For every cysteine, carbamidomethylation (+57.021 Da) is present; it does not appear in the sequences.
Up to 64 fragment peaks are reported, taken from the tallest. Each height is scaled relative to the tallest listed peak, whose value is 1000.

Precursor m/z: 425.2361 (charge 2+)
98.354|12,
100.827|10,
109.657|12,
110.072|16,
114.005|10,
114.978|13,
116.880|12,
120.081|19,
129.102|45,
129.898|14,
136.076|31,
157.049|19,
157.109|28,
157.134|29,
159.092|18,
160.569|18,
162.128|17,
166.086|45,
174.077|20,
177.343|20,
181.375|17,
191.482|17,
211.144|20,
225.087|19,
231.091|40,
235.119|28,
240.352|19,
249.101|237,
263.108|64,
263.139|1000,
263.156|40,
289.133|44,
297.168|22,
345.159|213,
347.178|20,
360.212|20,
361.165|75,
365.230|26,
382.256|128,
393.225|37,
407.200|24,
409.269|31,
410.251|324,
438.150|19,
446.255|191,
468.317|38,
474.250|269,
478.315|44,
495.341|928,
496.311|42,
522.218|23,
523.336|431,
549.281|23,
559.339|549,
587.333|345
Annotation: 263.139 y(2) | 559.339 a(5) | 523.336 b(5)-CH4SO | 587.333 b(5) | 410.251 b(4)-CH4SO | 474.250 b(4) | 446.255 a(4) | 361.165 b(3) | 166.086 y(1) | 297.168 b(3)-CH4SO | 120.081 imm F
ID: RM[Oxidation]GLIPF (confidence 98%)
Elemental formula: C39H64N10O9S
Monoisotopic mass: 848.4578 Da
Error: -0.2 ppm
Intensity explained: 57%
Protein's organism: Caenorhabditis elegans
Peptide ends: one end was not made by the enzyme

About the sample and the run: The biological source of the sample is Caenorhabditis elegans. Recorded for this sample: strain: syp-4::ha(ie29); gfp::cosa-1(meIs8); genotype: HA-tagged SYP-4, GFP-tagged COSA-1; material: meiotic nuclei from germline; time: young adult (48 hours after L1); medium: peptone-enriched nematode growth medium with E. coli OP50; treatment: bait: anti-HA antibody (SYP-4::HA); extract: anti-HA immunoprecipitation, in-gel digestion. Enzyme used for proteolysis: chymotrypsin.